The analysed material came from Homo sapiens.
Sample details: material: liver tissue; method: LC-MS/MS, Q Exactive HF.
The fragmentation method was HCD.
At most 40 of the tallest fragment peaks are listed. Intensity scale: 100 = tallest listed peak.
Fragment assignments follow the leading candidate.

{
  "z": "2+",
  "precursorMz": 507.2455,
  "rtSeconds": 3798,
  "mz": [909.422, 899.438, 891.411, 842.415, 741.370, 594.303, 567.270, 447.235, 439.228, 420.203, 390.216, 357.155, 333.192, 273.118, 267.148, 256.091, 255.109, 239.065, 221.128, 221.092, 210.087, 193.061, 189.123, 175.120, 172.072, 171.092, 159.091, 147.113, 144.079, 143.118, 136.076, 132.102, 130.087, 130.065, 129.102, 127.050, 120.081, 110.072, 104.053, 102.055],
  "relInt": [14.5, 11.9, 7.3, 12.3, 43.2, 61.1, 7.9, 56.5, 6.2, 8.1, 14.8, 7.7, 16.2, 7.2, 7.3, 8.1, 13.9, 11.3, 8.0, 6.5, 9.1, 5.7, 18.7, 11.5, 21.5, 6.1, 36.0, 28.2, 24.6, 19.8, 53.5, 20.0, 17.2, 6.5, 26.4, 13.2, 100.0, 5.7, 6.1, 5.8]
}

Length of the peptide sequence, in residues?
The peptide is 9 residues long.

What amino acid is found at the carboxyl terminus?
K (lysine).

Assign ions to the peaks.
120.08: immonium F
129.10: y1-H2O
130.09: y1-NH3
144.08: a2
147.11: y1
159.09: immonium W
172.07: b2
255.11: b3-H2O
256.09: b3-NH3
273.12: b3
333.19: y2
390.22: y3
447.24: y4
594.30: y5
741.37: y6
842.42: y7
899.44: y8

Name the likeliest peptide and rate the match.
* NGTFFGGWK (very high)

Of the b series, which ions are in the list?
b2 and b3.